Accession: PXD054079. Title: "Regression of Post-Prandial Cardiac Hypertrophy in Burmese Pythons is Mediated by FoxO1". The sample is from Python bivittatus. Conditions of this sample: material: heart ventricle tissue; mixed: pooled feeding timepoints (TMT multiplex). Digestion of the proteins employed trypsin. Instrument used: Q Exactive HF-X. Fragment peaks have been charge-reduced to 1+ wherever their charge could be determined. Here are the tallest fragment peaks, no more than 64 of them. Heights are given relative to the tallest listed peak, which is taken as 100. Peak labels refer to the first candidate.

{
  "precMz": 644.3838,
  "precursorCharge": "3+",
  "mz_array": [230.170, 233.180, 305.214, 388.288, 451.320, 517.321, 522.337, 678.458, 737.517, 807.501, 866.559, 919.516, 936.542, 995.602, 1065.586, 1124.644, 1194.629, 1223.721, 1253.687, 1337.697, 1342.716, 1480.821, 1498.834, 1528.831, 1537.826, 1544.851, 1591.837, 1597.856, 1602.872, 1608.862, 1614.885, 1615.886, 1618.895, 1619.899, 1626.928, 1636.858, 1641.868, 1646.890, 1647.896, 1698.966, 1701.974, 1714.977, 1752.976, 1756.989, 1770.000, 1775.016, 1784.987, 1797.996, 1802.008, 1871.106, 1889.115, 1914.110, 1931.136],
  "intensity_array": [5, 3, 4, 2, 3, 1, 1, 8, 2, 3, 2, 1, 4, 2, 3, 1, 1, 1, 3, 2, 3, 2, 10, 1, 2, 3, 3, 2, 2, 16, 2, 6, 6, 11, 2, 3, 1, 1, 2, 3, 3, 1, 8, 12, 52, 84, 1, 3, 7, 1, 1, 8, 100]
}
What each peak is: 305.214 = cleaved tag | 451.320 = y1 | 678.458 = y3 | 737.517 = b1 | 807.501 = y4 | 866.559 = b2 | 919.516 = y5-17 | 936.542 = y5 | 995.602 = b3 | 1065.586 = y6 | 1124.644 = b4 | 1194.629 = y7 | 1253.687 = b5 | 1480.821 = b7 | 1931.136 = precursor
Candidates, best first:
- (+304.21)-K(+304.21)EEEEARK(+304.21) 0.90
Mods: a TMTpro tag on the N-terminus, a TMTpro tag on K1 and a TMTpro tag on K8; Molecular formula: C65[13C]21H146N16[15N]6O26; Error: -0.5 ppm; Explained intensity: 34%; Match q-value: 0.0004; Protein match: Troponin T, cardiac muscle isoform X1 (TNNT2, A0A9F2N9I6); Protein positions: 145-152; Measured neutral mass: 1930.130 Da; Residues whose order the peaks leave open: A6-R7